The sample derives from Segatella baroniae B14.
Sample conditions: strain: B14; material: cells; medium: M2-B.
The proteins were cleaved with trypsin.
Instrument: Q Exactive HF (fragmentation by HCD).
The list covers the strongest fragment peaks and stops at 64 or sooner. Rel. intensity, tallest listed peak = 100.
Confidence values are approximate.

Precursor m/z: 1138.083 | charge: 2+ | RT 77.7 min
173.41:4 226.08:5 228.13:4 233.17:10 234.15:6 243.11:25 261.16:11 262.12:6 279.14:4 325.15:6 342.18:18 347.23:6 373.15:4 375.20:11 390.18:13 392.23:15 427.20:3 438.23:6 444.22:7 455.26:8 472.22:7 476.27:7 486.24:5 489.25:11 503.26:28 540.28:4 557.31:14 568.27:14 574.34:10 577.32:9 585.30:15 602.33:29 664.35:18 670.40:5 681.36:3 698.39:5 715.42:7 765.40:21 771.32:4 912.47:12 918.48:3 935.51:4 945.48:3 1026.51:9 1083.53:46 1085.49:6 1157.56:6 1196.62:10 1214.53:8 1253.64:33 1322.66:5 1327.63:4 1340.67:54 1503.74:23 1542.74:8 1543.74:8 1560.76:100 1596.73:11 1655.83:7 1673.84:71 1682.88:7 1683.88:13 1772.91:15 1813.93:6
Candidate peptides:
1) LFNQVIGYSGIGNFTSTELSK (99%)
PTMs: none | Theoretical neutral mass: 2274.1532 Da | Cleavages seen: 18 of 20 | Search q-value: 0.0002 | Protein match: Peptidase, M16 family (PBR_1208, D8DZ96) | Residues: 574-594 | Observed mass: 2274.151 Da | Order not shown by the fragments: L1-F2, S20-K21
Peak identities:
173.41 4 unknown
226.08 5 unknown
228.13 4 int(QV)
233.17 10 a2
234.15 6 y2
243.11 25 int(NQ)
261.16 11 b2
262.12 6 int(FN)
279.14 4 unknown
325.15 6 unknown
342.18 18 int(NQV)
347.23 6 y3
373.15 4 unknown
375.20 11 b3
390.18 13 int(FNQ)
392.23 15 unknown
427.20 3 unknown
438.23 6 unknown
444.22 7 unknown
455.26 8 int(NQVI)
472.22 7 unknown
476.27 7 y4
486.24 5 b4-NH3
489.25 11 int(FNQV)
503.26 28 b4
540.28 4 unknown
557.31 14 unknown
568.27 14 unknown
574.34 10 a5
577.32 9 y5
585.30 15 b5-NH3
602.33 29 b5
664.35 18 y6
670.40 5 unknown
681.36 3 unknown
698.39 5 b6-NH3
715.42 7 b6
765.40 21 y7
771.32 4 unknown
912.47 12 y8
918.48 3 b8-NH3
935.51 4 b8
945.48 3 unknown
1026.51 9 y9
1083.53 46 y10
1085.49 6 unknown
1157.56 6 unknown
1196.62 10 y11
1214.53 8 unknown
1253.64 33 y12
1322.66 5 y13-H2O
1327.63 4 unknown
1340.67 54 y13
1503.74 23 y14
1542.74 8 y15-H2O
1543.74 8 y15-NH3
1560.76 100 y15
1596.73 11 unknown
1655.83 7 y16-H2O
1673.84 71 y16
1682.88 7 unknown
1683.88 13 unknown
1772.91 15 y17
1813.93 6 unknown